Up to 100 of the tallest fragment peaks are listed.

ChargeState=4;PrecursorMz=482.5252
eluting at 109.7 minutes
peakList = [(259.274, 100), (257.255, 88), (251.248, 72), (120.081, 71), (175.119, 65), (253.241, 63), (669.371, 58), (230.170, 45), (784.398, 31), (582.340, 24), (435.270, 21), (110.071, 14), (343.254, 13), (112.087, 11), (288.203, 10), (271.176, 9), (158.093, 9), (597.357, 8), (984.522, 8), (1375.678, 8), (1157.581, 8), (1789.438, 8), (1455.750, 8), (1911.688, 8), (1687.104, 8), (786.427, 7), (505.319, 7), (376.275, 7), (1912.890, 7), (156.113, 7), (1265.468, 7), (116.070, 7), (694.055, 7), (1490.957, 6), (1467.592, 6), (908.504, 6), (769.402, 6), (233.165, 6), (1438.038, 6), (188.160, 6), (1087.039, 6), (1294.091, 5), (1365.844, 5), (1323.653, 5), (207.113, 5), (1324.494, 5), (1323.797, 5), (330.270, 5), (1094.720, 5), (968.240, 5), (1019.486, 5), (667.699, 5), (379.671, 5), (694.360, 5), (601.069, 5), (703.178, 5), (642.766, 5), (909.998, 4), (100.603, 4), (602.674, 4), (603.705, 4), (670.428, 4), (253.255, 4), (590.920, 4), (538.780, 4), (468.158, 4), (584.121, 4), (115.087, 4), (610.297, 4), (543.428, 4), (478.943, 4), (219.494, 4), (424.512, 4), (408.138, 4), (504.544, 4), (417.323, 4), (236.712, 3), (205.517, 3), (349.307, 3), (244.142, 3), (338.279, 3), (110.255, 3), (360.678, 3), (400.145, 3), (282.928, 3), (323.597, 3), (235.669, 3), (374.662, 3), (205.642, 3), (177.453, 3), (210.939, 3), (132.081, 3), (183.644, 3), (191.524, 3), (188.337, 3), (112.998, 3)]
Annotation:
- 175.119: y1 +R
- 288.203: y2 +L
- 435.270: y3 +F
- 582.340: y4 +F
- 669.371: y5 +S
- 784.398: y6 +D
- 343.254: b1 +[+229.1629]-L
- 786.427: b5
- 158.093: y1-NH3
- 271.176: y2-NH3
- 597.357: b3-NH3
- 769.402: b5-NH3
- 112.087: immonium R-NH3
- 120.081: immonium F
- 230.170: cleaved tag
Interpretation: [+229.1629]-LRDGDK[+229.1629]DSFFLR
Posterior probability: 0.99
Modified residues: a TMT 6/10/11-plex tag on the N-terminus and a TMT 6/10/11-plex tag on K6 | Formula: C81[13C]8H141N21[15N]2O24 | Theoretical neutral mass: 1926.0729 Da | Precursor mass error: -0.6 ppm | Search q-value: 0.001 | Protein's organism: Mytilus galloprovincialis | Observed mass: 1926.072 Da

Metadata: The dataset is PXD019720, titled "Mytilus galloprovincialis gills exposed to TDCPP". Sampled organism(s): Mytilus galloprovincialis. The proteins underwent trypsin digestion. Which instrument? LTQ Orbitrap Elite.